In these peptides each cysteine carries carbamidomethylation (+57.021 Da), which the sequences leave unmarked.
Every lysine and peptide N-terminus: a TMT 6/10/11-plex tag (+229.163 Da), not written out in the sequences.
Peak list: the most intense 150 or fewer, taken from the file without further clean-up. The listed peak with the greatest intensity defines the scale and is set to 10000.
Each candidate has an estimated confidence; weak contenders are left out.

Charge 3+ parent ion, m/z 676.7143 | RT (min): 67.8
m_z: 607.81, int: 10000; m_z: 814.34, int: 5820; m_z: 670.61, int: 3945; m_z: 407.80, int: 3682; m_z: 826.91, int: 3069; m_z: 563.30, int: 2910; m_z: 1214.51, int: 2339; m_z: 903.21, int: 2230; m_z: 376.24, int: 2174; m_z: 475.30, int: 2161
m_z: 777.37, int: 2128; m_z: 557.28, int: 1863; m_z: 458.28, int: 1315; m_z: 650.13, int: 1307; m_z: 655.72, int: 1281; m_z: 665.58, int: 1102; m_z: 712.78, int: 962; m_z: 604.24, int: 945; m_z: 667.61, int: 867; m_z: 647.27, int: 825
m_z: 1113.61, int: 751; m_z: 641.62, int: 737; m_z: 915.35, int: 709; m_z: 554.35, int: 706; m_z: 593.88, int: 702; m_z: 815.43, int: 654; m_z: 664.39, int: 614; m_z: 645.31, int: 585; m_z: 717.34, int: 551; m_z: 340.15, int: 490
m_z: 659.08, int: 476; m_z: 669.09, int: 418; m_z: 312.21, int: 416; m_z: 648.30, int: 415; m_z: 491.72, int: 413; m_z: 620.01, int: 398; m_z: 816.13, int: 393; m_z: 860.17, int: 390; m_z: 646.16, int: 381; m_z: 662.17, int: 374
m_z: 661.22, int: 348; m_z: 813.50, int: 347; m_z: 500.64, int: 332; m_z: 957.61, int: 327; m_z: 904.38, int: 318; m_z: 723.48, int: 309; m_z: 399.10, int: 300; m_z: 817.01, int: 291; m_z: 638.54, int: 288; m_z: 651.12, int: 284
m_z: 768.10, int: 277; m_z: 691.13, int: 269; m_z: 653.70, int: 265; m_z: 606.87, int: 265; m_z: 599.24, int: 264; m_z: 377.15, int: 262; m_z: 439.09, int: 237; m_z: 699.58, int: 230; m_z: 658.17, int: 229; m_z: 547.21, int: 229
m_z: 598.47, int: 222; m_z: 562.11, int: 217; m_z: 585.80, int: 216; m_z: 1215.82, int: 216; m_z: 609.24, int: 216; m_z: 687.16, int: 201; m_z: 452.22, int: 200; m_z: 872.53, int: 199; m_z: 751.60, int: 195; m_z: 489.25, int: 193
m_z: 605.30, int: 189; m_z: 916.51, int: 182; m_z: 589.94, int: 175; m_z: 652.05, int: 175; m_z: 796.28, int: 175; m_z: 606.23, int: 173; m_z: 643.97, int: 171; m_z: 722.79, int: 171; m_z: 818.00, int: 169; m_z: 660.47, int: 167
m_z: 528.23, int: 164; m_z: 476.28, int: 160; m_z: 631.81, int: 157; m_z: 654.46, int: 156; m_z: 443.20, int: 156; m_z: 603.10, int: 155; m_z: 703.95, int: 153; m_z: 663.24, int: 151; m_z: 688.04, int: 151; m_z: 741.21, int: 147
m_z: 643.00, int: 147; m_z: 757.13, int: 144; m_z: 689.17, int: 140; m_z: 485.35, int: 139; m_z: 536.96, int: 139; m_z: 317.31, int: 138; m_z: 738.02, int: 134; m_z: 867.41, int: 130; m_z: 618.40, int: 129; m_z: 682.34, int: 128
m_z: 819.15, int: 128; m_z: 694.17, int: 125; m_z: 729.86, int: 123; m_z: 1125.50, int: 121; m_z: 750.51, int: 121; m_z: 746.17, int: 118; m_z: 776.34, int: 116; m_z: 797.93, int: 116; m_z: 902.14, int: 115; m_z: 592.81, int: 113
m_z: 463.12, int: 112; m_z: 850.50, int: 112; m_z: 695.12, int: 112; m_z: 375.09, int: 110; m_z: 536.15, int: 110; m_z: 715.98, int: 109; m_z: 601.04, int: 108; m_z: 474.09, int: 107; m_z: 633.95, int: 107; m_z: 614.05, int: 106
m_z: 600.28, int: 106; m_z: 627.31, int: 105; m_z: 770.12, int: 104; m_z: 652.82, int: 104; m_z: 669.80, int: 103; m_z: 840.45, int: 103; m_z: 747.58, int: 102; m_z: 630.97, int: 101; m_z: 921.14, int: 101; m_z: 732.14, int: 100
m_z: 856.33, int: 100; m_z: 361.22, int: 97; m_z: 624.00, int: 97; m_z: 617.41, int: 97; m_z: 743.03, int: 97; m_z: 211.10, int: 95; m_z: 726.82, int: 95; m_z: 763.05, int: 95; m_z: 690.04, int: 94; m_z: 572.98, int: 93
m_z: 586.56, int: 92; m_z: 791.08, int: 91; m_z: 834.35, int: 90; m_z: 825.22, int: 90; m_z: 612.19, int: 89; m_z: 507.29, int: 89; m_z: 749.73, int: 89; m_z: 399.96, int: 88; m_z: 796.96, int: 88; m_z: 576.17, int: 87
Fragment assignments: [(376.24, "y1 +K"), (475.30, "y2 +V"), (604.24, "y3 +E"), (717.34, "y4 +L"), (814.34, "y5 +P"), (407.80, "y5++"), (915.35, "y6 +T"), (563.30, "y8++ +PL"), (606.87, "y9++ +S"), (687.16, "b5"), (903.21, "b7 +ES"), (452.22, "b7++"), (500.64, "b8++ +P"), (1113.61, "b9 +L"), (557.28, "b9++"), (1214.51, "b10 +T"), (607.81, "b10++"), (712.78, "b12++ +PL"), (777.37, "b13++ +E"), (826.91, "b14++ +V"), (647.27, "b11-H2O++"), (458.28, "y6++ or y2-NH3"), (670.61, "p-H2O+++"), (377.15, "y1 iso1"), (476.28, "y2 iso1"), (605.30, "y3 iso1"), (815.43, "y5 iso1"), (904.38, "b7 iso1"), (916.51, "y6 iso1")]
Shortlist:
* SPASDESPLTPLEVK: 0.99
Elemental formula: C84[13C]8H152N18[15N]2O30
Cleavages seen: 10 of 14
From protein: Unconventional myosin-XVI (Myo16, Q5DU14)
Protein's organism: Mus musculus
Residues whose order the peaks leave open: S1-D5

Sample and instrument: Sample source (organism): Mus musculus. enzyme=trypsin. Fragmentation method: CID. Fragment masses are of low resolution, good to about 0.5 m/z.